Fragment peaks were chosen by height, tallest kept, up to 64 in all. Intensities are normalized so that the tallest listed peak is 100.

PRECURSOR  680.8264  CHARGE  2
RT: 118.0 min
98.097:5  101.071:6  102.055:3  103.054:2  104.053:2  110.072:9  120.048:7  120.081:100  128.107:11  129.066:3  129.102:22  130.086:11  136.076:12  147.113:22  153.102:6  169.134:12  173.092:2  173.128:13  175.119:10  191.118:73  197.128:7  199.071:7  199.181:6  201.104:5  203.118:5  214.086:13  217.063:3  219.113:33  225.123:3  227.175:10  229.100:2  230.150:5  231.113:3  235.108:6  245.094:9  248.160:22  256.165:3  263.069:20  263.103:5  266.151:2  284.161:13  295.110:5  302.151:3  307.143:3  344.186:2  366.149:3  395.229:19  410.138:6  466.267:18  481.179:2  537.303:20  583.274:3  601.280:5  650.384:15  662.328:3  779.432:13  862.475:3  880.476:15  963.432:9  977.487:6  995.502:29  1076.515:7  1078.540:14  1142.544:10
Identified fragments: 147.113 y1 +K, 248.160 y2 +T, 395.229 y3 +F, 466.267 y4 +A, 537.303 y5 +A, 650.384 y6 +L, 779.432 y7 +E, 880.476 y8 +T, 995.502 y9 +D, 1142.544 y10 +M(+15.99), 219.113 b2 +AF, 366.149 b3 +M(+15.99), 481.179 b4 +D, 129.102 y1-H2O, 130.086 y1-NH3, 230.150 y2-H2O, 862.475 y8-H2O, 977.487 y9-H2O, 1078.540 y10-CH4SO, 201.104 b2-H2O, 302.151 b3-CH4SO, 191.118 a2, 256.165 internal LAA, 263.069 internal M(+15.99)D, 295.110 internal FM(+15.99), 410.138 internal FM(+15.99)D, 102.055 E immonium, 104.053 M immonium, 120.081 F immonium
Putative peptide: AFM(+15.99)DTELAAFTK (confidence 0.99)
Chemical formula: C61H93N13O20S | Precursor error: +0.1 ppm | Share of listed intensity explained: 69% | Cleavages seen: 10 of 11 | Protein's organism: Taeniopygia guttata | Order taken from the database: A1-F2

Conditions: The specimen is from Taeniopygia guttata. Recorded for this sample: run type: fraction series; extract: RIPA buffer protein extract, SDS-PAGE in-gel tryptic digest. Cleaved with trypsin. The fragmentation method was HCD, and the measurements were made on Q Exactive.